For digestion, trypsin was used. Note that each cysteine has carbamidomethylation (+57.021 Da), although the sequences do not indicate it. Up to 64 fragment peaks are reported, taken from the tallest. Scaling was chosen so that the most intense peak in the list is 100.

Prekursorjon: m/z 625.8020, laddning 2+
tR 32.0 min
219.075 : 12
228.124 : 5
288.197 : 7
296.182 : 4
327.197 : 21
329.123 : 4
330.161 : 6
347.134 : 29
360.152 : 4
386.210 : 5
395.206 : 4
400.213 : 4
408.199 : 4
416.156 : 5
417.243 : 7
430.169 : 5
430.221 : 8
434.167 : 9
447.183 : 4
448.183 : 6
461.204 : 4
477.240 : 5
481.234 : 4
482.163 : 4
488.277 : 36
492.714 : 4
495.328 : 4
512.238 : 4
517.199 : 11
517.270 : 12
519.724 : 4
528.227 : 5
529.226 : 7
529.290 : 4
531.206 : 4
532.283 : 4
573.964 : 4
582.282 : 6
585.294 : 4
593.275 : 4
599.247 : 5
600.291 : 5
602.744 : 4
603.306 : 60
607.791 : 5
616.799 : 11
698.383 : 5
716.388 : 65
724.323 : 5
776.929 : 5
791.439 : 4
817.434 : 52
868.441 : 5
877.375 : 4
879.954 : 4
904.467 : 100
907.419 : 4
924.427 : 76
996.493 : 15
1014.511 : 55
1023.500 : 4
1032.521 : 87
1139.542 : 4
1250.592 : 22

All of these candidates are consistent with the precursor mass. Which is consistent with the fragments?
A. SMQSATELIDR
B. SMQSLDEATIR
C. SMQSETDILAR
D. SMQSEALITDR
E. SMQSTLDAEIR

E fits best. Compare the matched b and y ions: 6 for A, 6 for B, 6 for C, 6 for D and 10 for E.

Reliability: very high, 99%
Interpreted peaks: 219.075 [b2], 288.197 [y2], 329.123 [b3-H2O], 330.161 [int(TLD)], 347.134 [b3], 400.213 [y3-NH3], 416.156 [b4-H2O], 417.243 [y3], 434.167 [b4], 448.183 [int(MQST)], 488.277 [y4], 517.199 [b5-H2O], 582.282 [y10(2+)], 585.294 [y5-H2O], 603.306 [y5], 616.799 [precursor-H2O(2+)], 698.383 [y6-H2O], 716.388 [y6], 817.434 [y7], 904.467 [y8], 1014.511 [y9-H2O], 1032.521 [y9], 1250.592 [precursor]